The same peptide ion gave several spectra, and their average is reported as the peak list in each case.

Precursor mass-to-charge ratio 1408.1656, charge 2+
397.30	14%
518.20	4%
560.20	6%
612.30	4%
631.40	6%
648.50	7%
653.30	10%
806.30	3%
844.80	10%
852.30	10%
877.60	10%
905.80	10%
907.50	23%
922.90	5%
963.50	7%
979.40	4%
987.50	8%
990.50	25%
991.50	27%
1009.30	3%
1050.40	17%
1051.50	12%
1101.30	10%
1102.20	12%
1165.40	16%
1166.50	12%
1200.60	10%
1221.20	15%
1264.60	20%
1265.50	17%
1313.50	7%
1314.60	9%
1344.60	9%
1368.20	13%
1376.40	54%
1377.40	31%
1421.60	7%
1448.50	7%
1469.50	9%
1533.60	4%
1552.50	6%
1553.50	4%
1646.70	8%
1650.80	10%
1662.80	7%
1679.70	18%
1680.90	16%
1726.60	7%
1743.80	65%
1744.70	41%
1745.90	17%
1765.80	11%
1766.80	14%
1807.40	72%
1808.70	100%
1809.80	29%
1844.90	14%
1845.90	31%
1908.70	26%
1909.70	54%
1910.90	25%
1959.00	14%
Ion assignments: [(560.20, "b5"), (653.30, "y5"), (907.50, "b8"), (979.40, "y8"), (990.50, "b9-H2O"), (1050.40, "y9"), (1051.50, "y9 isotope"), (1165.40, "y10"), (1166.50, "y10 isotope"), (1264.60, "y11"), (1265.50, "y11 isotope"), (1421.60, "b13-NH3"), (1448.50, "y13"), (1533.60, "b14-H2O"), (1650.80, "b15"), (1765.80, "b16"), (1766.80, "b16 isotope"), (1807.40, "y16"), (1908.70, "y17")]
Top candidate: YPLADYALTPDM[Oxidation]AIVDANLVM[Oxidation]DM[Oxidation]PK
How sure: strong
Modified residues: oxidation on M12, oxidation on M21 and oxidation on M23; Chemical formula: C124H195N27O41S3; Share of listed intensity explained: 29%; Bonds covered: 9 of 24; Protein match: Bifunctional aldehyde-alcohol dehydrogenase AdhE (adhE, P0A9Q7); Position in protein: 620-644; Organism: Escherichia coli; Residues whose order the peaks leave open: Y1-D5, Y6-L8, P10-M12, A13-I14, N18-V20, M21-K25

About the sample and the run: The material is from Escherichia coli. Precursors were fragmented using CID. Fragments were measured at unit resolution, so match them within 0.5 m/z.